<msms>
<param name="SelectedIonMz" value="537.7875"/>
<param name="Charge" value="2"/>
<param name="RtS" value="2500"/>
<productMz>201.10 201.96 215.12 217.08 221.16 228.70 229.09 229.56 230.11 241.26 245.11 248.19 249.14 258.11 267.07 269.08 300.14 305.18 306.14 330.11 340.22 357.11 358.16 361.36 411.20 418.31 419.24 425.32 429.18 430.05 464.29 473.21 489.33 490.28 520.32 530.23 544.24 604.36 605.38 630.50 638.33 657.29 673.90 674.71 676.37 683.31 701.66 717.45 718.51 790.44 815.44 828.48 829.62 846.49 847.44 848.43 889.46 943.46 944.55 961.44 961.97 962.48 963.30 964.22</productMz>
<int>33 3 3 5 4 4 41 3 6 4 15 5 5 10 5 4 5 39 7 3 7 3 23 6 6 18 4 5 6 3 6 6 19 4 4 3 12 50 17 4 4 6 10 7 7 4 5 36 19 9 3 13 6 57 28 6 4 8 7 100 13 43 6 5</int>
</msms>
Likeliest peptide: IDEIDAIGTK
Confidence: 99%
Competing matches: none in contention
Modified residues: none
Molecular formula: C46H79N11O18
Theoretical neutral mass: 1073.5605 Da
Error: -0.0 ppm
Cleavages seen: 8 of 9
Observed mass: 1073.560 Da
Order taken from the database: T9-K10
Fragment matches: a(2)+ at 201.10, b(2)+ at 229.09, y(5)++ at 245.11, y(2)+ at 248.19, y(3)+ at 305.18, a(3)+ at 330.11, b(3)-H2O+ at 340.22, b(3)+ at 358.16, y(4)+ at 418.31, y(4)+ isotope at 419.24, y(5)+ at 489.33, y(5)+ isotope at 490.28, y(6)+ at 604.36, y(6)+ isotope at 605.38, b(6)+ at 657.29, y(7)+ at 717.45, y(7)+ isotope at 718.51, y(8)-H2O+ at 828.48, y(8)-H2O+ isotope at 829.62, y(8)+ at 846.49, y(8)+ isotope at 847.44, y(9)-H2O+ at 943.46, y(9)+ at 961.44

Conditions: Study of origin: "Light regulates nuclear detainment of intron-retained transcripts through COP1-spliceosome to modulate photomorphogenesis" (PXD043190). Sample organism: Arabidopsis thaliana. The sample: genotype: DCS5 overexpression (YFP tag); treatment: immunoprecipitation bait DCS5 (YFP tag). Digested with trypsin. MS/MS on Orbitrap Fusion, fragmentation by HCD. Fragment tolerance: 0.5 m/z.